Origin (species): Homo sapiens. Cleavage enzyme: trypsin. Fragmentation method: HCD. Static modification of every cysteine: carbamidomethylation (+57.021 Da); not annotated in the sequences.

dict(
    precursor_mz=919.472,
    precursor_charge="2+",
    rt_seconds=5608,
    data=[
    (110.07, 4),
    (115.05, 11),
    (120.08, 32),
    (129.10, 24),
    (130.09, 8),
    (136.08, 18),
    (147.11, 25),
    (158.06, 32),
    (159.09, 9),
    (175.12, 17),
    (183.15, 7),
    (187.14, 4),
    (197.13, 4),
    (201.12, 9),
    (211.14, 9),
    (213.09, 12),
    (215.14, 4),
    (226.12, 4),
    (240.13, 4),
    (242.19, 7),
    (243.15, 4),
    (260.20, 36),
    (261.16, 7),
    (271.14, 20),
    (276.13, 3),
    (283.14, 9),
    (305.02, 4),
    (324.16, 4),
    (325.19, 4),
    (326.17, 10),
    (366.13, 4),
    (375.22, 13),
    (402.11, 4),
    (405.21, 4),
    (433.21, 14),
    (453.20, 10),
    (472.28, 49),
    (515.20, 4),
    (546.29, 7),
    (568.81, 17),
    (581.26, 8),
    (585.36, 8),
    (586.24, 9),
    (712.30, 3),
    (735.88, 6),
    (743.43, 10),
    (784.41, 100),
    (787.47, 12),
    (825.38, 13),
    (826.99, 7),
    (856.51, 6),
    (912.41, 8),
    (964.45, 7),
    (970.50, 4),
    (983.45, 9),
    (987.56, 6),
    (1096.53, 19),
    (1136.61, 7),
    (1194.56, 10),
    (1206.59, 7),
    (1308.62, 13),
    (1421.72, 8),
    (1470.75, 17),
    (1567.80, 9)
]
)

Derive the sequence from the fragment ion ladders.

Neutral mass 1836.929 Da (precursor m/z 919.472, 2+).

The y ions, taken from the C-terminus, build up from water plus a proton (19.018):
y1 147.11: +128.09 = K
y2 260.20: +113.09 = L/I
y3 375.22: +115.02 = D
y4 472.28: +97.06 = P
y5 585.36: +113.08 = L/I
y7 743.43: +158.07 = a gap that may be A + S, or G + T (this step gives no order)
y8 856.51: +113.08 = L/I
y9 987.56: +131.05 = M
y? 1470.75: +483.19 = unidentified residues
y? 1567.80: +97.05 = P
The last y ion falls 270.14 short of MH+, which corresponds to a gap that may be N + R (this step gives no order)

b ions in order from the N-terminus, measured from a proton (1.007):
b1 158.06: +157.05 = N with the terminal +43.01
b2 271.14: +113.08 = L/I

These steps get as far as [+43.0058]-NLP[gap 483.19]ML[gap 158.07]LPDLK, leaving the gaps open. L stands for leucine or isoleucine, which have the same mass.

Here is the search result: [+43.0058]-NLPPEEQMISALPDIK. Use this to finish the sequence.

483.19 = PEEQ (calculated 483.197)
158.07 = SA (calculated 158.069)
Peptide mass: 1836.929 Da (calculated).

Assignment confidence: 0.99
Peaks accounted for: {"y1-H2O": 129.10, "y1-NH3": 130.09, "y1": 147.11, "b1": 158.06, "internal LP-CO": 183.15, "internal IS": 201.12, "internal LP": 211.14, "internal PD": 213.09, "y2-H2O": 242.19, "a2": 243.15, "y2": 260.20, "b2": 271.14, "internal PPE": 324.16, "internal LPD": 326.17, "y3": 375.22, "internal PPEE": 453.20, "y4": 472.28, "internal PPEEQ": 581.26, "y5": 585.36, "internal PPEEQM": 712.30, "y13++": 735.88, "y7": 743.43, "y14++": 784.41, "y8": 856.51, "y9": 987.56, "y13": 1470.75, "y14": 1567.80}